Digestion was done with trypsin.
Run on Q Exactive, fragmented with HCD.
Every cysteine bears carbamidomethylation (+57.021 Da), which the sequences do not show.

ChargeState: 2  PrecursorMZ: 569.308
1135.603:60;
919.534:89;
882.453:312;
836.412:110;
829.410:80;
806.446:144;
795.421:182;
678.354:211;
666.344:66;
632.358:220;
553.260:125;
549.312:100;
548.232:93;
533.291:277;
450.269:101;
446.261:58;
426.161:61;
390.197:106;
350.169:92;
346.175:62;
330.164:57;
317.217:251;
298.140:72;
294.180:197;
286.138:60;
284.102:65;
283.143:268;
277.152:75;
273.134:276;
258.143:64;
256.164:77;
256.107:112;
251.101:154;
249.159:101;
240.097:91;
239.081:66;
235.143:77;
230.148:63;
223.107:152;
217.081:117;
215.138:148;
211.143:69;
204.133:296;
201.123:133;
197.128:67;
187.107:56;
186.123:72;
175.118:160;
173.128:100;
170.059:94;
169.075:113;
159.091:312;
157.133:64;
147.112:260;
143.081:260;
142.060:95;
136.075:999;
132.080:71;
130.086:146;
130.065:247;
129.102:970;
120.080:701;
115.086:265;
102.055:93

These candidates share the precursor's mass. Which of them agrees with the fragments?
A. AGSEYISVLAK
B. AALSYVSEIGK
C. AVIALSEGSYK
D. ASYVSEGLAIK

AALSYVSEIGK, listed as B.

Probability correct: 0.99
Ion assignments:
  102.055 imm(E)
  115.086 a2
  129.102 y1-H2O
  130.086 y1-NH3
  136.075 imm(Y)
  143.081 b2
  147.112 y1
  186.123 y2-H2O
  187.107 y2-NH3
  204.133 y2
  256.164 b3
  258.143 y5-H2O²⁺
  317.217 y3
  330.164 internal SEI
  350.169 internal SYV
  446.261 y4
  533.291 y5
  632.358 y6
  795.421 y7
  882.453 y8
Likely co-fragmented peptide: TKELTSELKENFIR (3+), giving y1 175.118, b2 230.148, y4 549.312, y5 678.354, y6 806.446, y7 919.534, y9 1135.603